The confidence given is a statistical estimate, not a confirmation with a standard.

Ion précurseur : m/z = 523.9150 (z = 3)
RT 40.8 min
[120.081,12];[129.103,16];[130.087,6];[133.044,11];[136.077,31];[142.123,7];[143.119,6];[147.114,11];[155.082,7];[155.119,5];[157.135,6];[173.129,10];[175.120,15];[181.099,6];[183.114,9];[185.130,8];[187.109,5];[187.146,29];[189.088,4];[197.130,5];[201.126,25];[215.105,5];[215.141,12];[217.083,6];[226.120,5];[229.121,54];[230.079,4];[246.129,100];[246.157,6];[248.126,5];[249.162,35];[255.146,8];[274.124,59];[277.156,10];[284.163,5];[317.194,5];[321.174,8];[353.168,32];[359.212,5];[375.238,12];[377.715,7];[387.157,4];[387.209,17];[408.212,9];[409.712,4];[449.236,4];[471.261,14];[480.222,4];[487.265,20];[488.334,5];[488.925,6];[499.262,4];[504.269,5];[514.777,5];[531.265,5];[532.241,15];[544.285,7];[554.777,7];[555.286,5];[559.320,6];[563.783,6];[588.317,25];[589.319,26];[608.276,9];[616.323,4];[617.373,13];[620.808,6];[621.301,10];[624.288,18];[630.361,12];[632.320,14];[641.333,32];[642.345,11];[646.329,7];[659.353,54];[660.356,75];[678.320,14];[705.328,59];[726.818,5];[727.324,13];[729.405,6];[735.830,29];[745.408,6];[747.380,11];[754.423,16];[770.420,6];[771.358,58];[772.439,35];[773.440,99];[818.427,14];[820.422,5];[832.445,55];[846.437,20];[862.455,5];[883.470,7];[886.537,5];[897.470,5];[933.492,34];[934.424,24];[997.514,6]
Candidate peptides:
1. VDNDENEHQ(+0.98)LSLR (90%)
Calculated mass: 1568.7067 Da
Error: +10.5 ppm
Explained intensity: 11%
Backbone bonds with an ion: 10 of 12
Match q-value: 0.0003
Protein's organism: Homo sapiens
Observed mass: 1568.723 Da
Ion assignments: y1 +R at 175.12 | y3 +SL at 375.24 | y5 +Q(+0.98)L at 617.37 | y6 +H at 754.42 | y6++ at 377.72 | y7 +E at 883.47 | y8 +N at 997.51 | y8++ at 499.26 | y9++ +E at 563.78 | y10++ +D at 621.30 | y11++ +N at 678.32 | y12++ +D at 735.83 | b2 +VD at 215.11 | y9-H2O++ at 554.78 | y12-H2O++ at 726.82 | y12-NH3++ at 727.32 | a2 at 187.11

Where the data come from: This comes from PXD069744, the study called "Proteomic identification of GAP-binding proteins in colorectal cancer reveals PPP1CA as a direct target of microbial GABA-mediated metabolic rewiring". The sample originates from Homo sapiens. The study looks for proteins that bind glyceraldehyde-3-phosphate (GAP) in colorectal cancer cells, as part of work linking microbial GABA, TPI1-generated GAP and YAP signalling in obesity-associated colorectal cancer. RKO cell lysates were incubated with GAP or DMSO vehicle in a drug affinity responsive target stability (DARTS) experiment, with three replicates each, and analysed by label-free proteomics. Recorded for this sample: strain: RKO; material: cell lysate; health: colorectal cancer; treatment: glyceraldehyde 3-phosphate. The sample was digested using trypsin. The spectra come from Orbitrap Fusion Lumos, and fragmentation was by HCD.